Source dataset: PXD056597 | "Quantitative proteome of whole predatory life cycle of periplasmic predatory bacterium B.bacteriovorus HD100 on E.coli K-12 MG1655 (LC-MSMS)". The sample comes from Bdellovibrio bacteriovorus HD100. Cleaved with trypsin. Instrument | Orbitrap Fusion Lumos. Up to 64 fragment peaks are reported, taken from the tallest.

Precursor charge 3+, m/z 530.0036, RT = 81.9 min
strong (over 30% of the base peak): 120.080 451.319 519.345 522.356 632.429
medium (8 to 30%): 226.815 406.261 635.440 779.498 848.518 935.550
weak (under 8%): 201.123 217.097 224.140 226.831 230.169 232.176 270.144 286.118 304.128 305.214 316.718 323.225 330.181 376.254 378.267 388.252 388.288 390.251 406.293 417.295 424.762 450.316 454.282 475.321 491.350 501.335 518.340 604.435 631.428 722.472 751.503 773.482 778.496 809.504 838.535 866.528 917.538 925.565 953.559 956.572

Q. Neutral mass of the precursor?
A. It is 1586.989 Da, since (m/z − 1.00728) × 3 gives that value.

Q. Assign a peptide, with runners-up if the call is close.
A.
1) [TMTpro]-TIIFSSLAK[TMTpro] - 99%

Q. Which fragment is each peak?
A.
120.080	imm(F)
201.123	int. SL
305.214	whole tag
378.267	a1
406.261	b1
451.319	y1
491.350	a2
501.335	b2-H2O
519.345	b2
522.356	y2
604.435	a3
632.429	b3
635.440	y3
722.472	y4
751.503	a4
779.498	b4
809.504	y5
838.535	a5
848.518	b5-H2O
866.528	b5
925.565	a6
935.550	b6-H2O
953.559	b6
956.572	y6

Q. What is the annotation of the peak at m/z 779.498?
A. m/z 779.498: b4, the first 4 residues (TIIF), charge 1+.

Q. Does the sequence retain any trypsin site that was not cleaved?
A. Zero.

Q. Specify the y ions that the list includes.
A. y1, y2, y3, y4, y5 and y6.